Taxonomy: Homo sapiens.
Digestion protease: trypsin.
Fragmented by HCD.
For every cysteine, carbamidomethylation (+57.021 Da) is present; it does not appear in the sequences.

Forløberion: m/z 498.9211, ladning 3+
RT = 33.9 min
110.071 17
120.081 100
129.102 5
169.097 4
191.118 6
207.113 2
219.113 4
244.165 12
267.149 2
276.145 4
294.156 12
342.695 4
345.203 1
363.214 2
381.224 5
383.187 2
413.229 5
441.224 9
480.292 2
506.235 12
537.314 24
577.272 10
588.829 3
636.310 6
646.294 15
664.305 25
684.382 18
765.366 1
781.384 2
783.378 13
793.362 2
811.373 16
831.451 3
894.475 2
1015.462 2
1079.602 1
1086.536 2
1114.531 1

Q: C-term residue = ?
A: Lysine, written K.

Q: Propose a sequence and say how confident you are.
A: {"SRFDASFFGVHPK": "99%"}

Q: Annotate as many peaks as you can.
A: 244.17 [y2]; 381.22 [y3]; 191.12 [y3^2+]; 480.29 [y4]; 537.31 [y5]; 684.38 [y6]; 342.70 [y6^2+]; 831.45 [y7]; 506.24 [b4]; 577.27 [b5]; 664.31 [b6]; 811.37 [b7]; 1015.46 [b9]; 1114.53 [b10]; 129.10 [y1-18]; 1086.54 [y10-18]; 646.29 [b6-18]; 793.36 [b7-18]; 363.21 [a3]; 636.31 [a6]; 783.38 [a7]; 294.16 [int. GVH]; 441.22 [int. FGVH]; 110.07 [H immonium]; 120.08 [F immonium]

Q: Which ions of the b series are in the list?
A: b4, b5, b6, b7, b9 and b10.

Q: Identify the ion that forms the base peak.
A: m/z 120.081 represents F immonium, namely the immonium ion of phenylalanine.

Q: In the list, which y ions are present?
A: y2, y3, y4, y5, y6 and y7.